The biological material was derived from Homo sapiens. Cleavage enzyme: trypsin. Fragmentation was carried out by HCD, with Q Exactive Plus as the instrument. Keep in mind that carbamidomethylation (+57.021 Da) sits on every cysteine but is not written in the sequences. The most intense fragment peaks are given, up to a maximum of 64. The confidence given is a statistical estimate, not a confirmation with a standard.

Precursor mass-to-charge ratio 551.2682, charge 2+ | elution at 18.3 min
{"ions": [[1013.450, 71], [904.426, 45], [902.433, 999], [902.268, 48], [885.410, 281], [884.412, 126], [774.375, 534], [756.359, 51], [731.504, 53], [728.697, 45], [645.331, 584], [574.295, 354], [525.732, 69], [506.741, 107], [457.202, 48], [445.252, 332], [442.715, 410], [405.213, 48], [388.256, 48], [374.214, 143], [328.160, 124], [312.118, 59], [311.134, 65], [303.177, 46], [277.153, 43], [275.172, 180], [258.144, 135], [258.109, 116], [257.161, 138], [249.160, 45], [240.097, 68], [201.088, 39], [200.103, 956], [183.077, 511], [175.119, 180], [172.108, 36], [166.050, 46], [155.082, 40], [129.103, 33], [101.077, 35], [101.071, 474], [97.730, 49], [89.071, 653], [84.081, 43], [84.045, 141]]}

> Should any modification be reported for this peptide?
No, there is none to report.

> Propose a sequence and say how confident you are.
AQQEAEAAQR (secure, 99%)

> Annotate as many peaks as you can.
84.045 Imm-E-H2O, 101.071 Imm-Q, 172.108 a2+, 175.119 y1+, 183.077 b2-NH3+, 200.103 b2+, 201.088 int. EA, 240.097 int. QE-H2O, 258.109 int. QE, 303.177 y2+, 311.134 b3-NH3+, 328.160 b3+, 374.214 y3+, 442.715 y8-H2O++, 445.252 y4+, 457.202 b4+, 506.741 y9-H2O++, 574.295 y5+, 645.331 y6+, 756.359 y7-H2O+, 774.375 y7+, 885.410 y8-NH3+, 902.433 y8+

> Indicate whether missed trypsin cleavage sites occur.
There are none.

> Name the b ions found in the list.
b2, b3 and b4.

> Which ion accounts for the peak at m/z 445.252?
For m/z 445.252, the assignment is y4+: the last 4 residues (AAQR), charge 1+.